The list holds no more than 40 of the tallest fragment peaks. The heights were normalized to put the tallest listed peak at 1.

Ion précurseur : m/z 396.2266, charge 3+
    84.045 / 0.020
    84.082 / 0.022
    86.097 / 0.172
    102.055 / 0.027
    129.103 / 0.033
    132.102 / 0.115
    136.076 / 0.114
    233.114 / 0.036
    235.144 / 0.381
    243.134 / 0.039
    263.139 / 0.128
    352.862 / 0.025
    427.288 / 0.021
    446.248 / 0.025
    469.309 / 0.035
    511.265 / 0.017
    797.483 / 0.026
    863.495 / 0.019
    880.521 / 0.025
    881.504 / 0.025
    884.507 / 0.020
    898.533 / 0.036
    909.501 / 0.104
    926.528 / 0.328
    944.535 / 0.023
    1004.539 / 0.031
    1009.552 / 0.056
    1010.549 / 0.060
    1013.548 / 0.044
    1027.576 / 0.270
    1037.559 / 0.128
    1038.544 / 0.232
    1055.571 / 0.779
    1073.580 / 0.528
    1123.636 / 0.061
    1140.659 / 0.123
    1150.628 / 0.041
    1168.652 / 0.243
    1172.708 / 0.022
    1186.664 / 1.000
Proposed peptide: RRREKAEEL (confidence 0.98)
Mods: none
Molecular formula: C48H87N19O16
Explained intensity: 62%
Backbone bonds with an ion: 4 of 8
Order taken from the database: E4-A6
Assigned peaks: 84.045 = Imm-E-H2O, 84.082 = Imm-K-NH3, 86.097 = Imm-L/I, 102.055 = Imm-E, 132.102 = y1, 243.134 = y2-H2O, 469.309 = b3, 797.483 = b6, 898.533 = a7, 909.501 = b7-NH3, 926.528 = b7, 1013.548 = y8-NH3, 1027.576 = a8, 1037.559 = b8-H2O, 1038.544 = b8-NH3, 1055.571 = b8, 1186.664 = p

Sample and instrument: Derived from Homo sapiens. Experimental condition: material: lung tumor tissue; clinical group: non-small cell lung carcinoma; extract: MHC class I immunoprecipitation (W6/32), eluted peptides. These are peptides measured without any protease digest. For these measurements the instrument was orbitrap.